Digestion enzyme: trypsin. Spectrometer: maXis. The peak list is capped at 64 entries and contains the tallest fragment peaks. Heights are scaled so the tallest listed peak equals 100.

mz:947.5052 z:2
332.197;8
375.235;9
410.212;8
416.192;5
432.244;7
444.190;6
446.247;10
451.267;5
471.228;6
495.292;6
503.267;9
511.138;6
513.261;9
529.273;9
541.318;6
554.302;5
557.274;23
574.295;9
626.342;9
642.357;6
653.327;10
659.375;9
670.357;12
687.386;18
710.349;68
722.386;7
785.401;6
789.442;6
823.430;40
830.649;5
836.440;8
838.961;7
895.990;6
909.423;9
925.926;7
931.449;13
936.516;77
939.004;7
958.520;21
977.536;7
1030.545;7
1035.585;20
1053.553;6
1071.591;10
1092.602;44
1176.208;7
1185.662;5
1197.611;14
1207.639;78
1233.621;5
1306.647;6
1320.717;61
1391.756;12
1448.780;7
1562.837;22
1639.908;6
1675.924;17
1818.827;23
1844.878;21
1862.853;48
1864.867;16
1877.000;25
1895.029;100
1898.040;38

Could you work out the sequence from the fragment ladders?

A neutral mass of 1892.996 Da follows from the precursor at m/z 947.5052 with charge 2+.

Start at 19.018 (water plus a proton) and follow the y series from the C-terminus:
y ion 375.235: +356.217 = an unread stretch
y ion 653.327: +278.092 = maybe D + Y, or F + M, or M + M(+15.99); order not shown
y ion 710.349: +57.022 = G
y ion 823.430: +113.081 = L/I
y ion 936.516: +113.086 = L/I
y ion 1035.585: +99.069 = V
y ion 1092.602: +57.017 = G
y ion 1207.639: +115.037 = D
y ion 1320.717: +113.078 = L/I
y ion 1391.756: +71.039 = A
y ion 1448.780: +57.024 = G
y ion 1562.837: +114.057 = N
y ion 1675.924: +113.087 = L/I
Intact peptide (MH+) less the final y ion: 218.08 = maybe A + M(+15.99), or M + S; order not shown

Beginning at a proton (1.007), read the b ions from the N-terminus:
b ion 332.197: +331.190 = an unread stretch
b ion 446.247: +114.050 = N
b ion 503.267: +57.020 = G
b ion 574.295: +71.028 = A
b ion 687.386: +113.091 = L/I
b ion 1071.591: +384.205 = an unread stretch

Together the steps give {218.08}LNGALDGVLLG{278.092}{356.217}, with each open stretch written as its mass. L = Leu or Ile.

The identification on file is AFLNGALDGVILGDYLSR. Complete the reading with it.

The gap of 218.08 is AF, calculated 218.106.
The gap of 278.092 is DY, calculated 278.090.
The gap of 356.217 is LSR, calculated 356.217.
Calculated mass 1893.000 Da; observed 1892.996 Da.

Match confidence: almost certain, 99%
Marked peaks: 1207.639 (y11+); 936.516 (y8+); 710.349 (y6+); 1320.717 (y12+); 1092.602 (y10+); 823.430 (y7+); 557.274 (b6-NH3+); 1562.837 (y15+); 1035.585 (y9+); 687.386 (b7+); 1675.924 (y16+); 1391.756 (y13+); 670.357 (b7-NH3+); 446.247 (b4+); 1071.591 (b11+); 653.327 (y5+); 503.267 (b5+); 574.295 (b6+); 375.235 (y3+); 332.197 (b3+); 1448.780 (y14+); 939.004 (parent-NH3++)